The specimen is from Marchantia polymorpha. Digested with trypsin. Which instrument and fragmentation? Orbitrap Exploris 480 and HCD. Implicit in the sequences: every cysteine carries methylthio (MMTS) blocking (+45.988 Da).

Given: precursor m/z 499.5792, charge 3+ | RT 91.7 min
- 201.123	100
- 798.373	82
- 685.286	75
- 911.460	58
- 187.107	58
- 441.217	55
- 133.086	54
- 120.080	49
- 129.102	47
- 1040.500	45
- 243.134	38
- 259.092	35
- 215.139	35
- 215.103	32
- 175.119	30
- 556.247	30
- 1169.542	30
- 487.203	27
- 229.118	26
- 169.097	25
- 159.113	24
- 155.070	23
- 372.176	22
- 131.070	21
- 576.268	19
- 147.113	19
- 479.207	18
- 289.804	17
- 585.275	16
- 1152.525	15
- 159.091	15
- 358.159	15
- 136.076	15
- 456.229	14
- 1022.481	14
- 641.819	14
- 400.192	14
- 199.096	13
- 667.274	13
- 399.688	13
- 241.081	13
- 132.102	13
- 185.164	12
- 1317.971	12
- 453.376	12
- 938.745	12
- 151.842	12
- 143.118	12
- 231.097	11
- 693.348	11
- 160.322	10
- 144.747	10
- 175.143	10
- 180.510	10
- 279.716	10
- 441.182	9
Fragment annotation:
ion	m/z
y1	175.119
a2	187.107
internal DI-CO	201.123
b2	215.103
internal IE-CO	215.139
internal DI	229.118
internal EE-CO	231.097
internal EE-H2O	241.081
internal IE	243.134
internal EE	259.092
internal DIE	358.159
internal IEE	372.176
y6++	399.688
y6++ isotope	400.192
y3	441.217
y7++	456.229
internal DIEE	487.203
y4	556.247
y9-H2O++	576.268
y9++	585.275
y10++	641.819
y5-H2O	667.274
y5	685.286
y6	798.373
y7	911.460
y8-H2O	1022.481
y8	1040.500
y9-NH3	1152.525
y9	1169.542
Suggested sequence: VDIEELLEDHER (0.99)
Calculated mass: 1495.7155 Da; Precursor error: +0.2 ppm; Bonds covered: 9 of 11